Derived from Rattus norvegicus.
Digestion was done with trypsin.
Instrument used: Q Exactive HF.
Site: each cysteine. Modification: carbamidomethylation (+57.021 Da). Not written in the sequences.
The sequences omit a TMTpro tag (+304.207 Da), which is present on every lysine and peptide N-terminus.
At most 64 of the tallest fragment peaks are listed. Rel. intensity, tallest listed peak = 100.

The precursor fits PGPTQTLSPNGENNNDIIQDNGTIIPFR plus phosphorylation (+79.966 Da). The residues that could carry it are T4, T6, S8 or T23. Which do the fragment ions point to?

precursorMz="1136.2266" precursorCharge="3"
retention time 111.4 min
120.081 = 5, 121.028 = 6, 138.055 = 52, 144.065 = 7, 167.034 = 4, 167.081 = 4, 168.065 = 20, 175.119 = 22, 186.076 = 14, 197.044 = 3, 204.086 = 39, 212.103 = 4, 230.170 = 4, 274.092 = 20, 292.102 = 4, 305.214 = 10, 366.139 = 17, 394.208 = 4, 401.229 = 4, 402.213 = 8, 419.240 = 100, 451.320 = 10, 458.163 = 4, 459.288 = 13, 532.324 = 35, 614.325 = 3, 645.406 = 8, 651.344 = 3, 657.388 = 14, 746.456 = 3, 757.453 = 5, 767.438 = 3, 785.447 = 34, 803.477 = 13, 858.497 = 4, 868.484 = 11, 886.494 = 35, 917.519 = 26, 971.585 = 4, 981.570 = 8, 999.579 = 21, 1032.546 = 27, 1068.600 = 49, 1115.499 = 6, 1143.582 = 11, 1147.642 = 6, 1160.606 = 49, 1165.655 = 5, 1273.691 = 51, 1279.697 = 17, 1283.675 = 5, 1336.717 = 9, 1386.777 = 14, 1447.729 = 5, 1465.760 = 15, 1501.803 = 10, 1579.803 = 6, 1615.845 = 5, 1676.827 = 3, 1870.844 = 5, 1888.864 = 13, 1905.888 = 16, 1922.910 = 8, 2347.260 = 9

What is seen for b6 at 886.494 and b7 at 999.579 fits S8 and does not fit T6. S8, not T4, is consistent with b5 at 785.447, b6 at 886.494 and b7 at 999.579. With the modification on S8 there is a fit to y9 at 1032.546, y10 at 1160.606 and y11 at 1273.691; with it on T23 there is not. The modification resides on S8; written in full, PGPTQTLS[Phospho]PNGENNNDIIQDNGTIIPFR.

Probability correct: 98%
What each peak is:
- y1, 175.119
- y3, 419.240
- y4, 532.324
- y5, 645.406
- y6, 746.456
- y7, 803.477
- y8, 917.519
- y9, 1032.546
- y10, 1160.606
- y11, 1273.691
- y12, 1386.777
- y13, 1501.803
- y14, 1615.845
- b2, 459.288
- b4, 657.388
- b5, 785.447
- b6, 886.494
- b7, 999.579
- y3-H2O, 401.229
- y3-NH3, 402.213
- y10-NH3, 1143.582
- b5-H2O, 767.438
- b6-H2O, 868.484
- b7-H2O, 981.570
- b8-H3PO4, 1068.600
- b9-H3PO4, 1165.655
- b10-H3PO4, 1279.697
- b11-H3PO4, 1336.717
- b12-H3PO4, 1465.760
- b13-H3PO4, 1579.803
- b16-H3PO4, 1922.910
- a5, 757.453
- a6, 858.497
- a7, 971.585
- internal PN, 212.103
- internal NNND, 458.163
- Imm-F, 120.081
- whole tag, 305.214